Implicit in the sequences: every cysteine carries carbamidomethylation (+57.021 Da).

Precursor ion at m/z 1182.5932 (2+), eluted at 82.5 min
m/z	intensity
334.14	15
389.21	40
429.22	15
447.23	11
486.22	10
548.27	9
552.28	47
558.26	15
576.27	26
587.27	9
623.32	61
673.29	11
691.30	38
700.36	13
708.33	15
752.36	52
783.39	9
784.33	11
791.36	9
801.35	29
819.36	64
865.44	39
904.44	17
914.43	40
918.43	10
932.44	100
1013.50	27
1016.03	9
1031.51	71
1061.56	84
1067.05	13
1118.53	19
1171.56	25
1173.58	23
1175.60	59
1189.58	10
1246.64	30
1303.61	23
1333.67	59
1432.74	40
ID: TMTLEDQIVSANPVLEAYGNAK
Certainty: 99%
Next best: n/a
Theoretical neutral mass: 2363.1679 Da
Precursor error: +1.7 ppm
Share of listed intensity explained: 94%
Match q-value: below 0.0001
Residues the ladder does not order: T1-T3, P13-V14, G19-K22
Peak assignments: {"y(4)": 389.21, "y(5)": 552.28, "y(6)": 623.32, "y(7)": 752.36, "y(8)": 865.44, "y(10)": 1061.56, "y(11)": 1175.60, "y(12)": 1246.64, "y(13)": 1333.67, "y(14)": 1432.74, "y(19)++": 1016.03, "b(3)": 334.14, "b(4)": 447.23, "b(5)": 576.27, "b(6)": 691.30, "b(7)": 819.36, "b(8)": 932.44, "b(9)": 1031.51, "b(10)": 1118.53, "b(11)": 1189.58, "b(12)": 1303.61, "b(4)-H2O": 429.22, "b(5)-H2O": 558.26, "b(6)-H2O": 673.29, "b(7)-H2O": 801.35, "b(8)-H2O": 914.43, "b(9)-H2O": 1013.50, "b(11)-H2O": 1171.56, "a(5)": 548.27, "a(7)": 791.36, "a(8)": 904.44, "prec-H2O++": 1173.58, "internal-LEDQ": 486.22}

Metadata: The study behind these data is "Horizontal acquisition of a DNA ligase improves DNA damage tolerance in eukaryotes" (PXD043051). The sample derives from Adineta vaga. Sample conditions: material: whole animal soluble protein extract. The proteins had been digested by trypsin. Recorded on timsTOF Pro.